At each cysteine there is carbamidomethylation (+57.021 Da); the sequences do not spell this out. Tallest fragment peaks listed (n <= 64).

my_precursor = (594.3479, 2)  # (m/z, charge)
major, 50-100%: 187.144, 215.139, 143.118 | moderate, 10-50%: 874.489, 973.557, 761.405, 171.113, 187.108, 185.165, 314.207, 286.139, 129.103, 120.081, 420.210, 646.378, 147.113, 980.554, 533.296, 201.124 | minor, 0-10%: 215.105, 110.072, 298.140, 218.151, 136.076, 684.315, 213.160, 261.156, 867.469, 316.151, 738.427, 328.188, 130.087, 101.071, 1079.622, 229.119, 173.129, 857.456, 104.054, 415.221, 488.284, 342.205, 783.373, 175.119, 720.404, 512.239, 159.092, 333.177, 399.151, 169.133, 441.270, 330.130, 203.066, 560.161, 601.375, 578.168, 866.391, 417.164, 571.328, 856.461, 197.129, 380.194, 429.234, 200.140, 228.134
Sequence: TLVIDILSDAK
Estimated confidence: 0.99
Modifications: none
Molecular formula: C53H94N12O18
Calculated mass: 1186.6809 Da
Precursor error: +0.3 ppm
Matched intensity: 59%
Bonds covered: 9 of 10
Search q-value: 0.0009
Cleavage: one end was not made by the enzyme
Fragment ions: 129.103 y1-H2O+; 130.087 y1-NH3+; 147.113 y1+; 185.165 int LV-CO; 187.144 a2+; 197.129 b2-H2O+; 200.140 y2-H2O+; 201.124 y2-NH3+; 203.066 int SD; 213.160 int LV; 215.139 b2+; 218.151 y2+; 229.119 int ID; 314.207 b3+; 316.151 y3-NH3+; 328.188 int VID; 333.177 y3+; 342.205 int IDI; 420.210 y4+; 429.234 y8-NH3++; 441.270 int LVID; 533.296 y5+; 646.378 y6+; 761.405 y7+; 857.456 y8-NH3+; 874.489 y8+; 973.557 y9+

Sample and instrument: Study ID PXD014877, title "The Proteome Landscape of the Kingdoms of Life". Protease used: trypsin. Precursors were fragmented using HCD; instrument: Q Exactive.